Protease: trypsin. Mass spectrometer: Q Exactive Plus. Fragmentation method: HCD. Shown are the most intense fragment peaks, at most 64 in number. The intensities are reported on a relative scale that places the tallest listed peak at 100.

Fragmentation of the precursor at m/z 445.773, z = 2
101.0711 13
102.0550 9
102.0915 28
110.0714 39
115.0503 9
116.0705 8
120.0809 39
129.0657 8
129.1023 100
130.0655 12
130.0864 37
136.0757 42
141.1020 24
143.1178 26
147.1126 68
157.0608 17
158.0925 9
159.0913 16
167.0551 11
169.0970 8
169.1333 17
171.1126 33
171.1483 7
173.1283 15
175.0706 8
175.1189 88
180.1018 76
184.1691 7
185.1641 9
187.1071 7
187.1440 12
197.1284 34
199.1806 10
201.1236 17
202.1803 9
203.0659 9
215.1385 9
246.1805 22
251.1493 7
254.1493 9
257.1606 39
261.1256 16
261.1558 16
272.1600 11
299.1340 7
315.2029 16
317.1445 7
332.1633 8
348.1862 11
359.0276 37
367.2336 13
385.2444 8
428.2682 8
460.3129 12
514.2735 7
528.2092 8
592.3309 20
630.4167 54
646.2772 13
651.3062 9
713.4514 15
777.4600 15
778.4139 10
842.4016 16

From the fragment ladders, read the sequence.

At charge 2+, a precursor m/z of 445.773 gives a neutral mass of 889.531 Da.

y series, C-terminal residue first, counted from water plus a proton (19.018):
y1 147.1126: +128.0948 = K
y2 246.1805: +99.0679 = V
y4 460.3129: +214.1324 = possibly L/I + T
y6 630.4167: +170.1038 = possibly A + V, or G + L/I
y7 777.4600: +147.0433 = M(+15.99)
Beyond the last y ion, up to the whole peptide (MH+): 113.08 = L/I

b series, N-terminal residue first, counted from a proton (1.007):
b2 261.1256: +260.1183 = possibly L/I + M(+15.99), or P + Y
b3 332.1633: +71.0377 = A

Joining the ladders at b 332.1633 and y 460.3129: 99.07 = V

Result: LM(+15.99)AV(214.1324 Da)VK, incomplete where a mass is shown. Leu and Ile weigh the same, so both are written L.

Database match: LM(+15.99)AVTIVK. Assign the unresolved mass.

TI accounts for the 214.1324 gap (calc. 214.132).
Whole peptide: calculated 889.531 Da, measured 889.531.

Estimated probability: 0.99
Assignments:
- y1-H2O, 129.10
- y1-NH3, 130.09
- y1, 147.11
- b2-CH4SO, 197.13
- y2, 246.18
- b2, 261.13
- b3, 332.16
- b4-CH4SO, 367.23
- y4, 460.31
- b5-H2O, 514.27
- y6, 630.42
- y7-CH4SO, 713.45
- y7, 777.46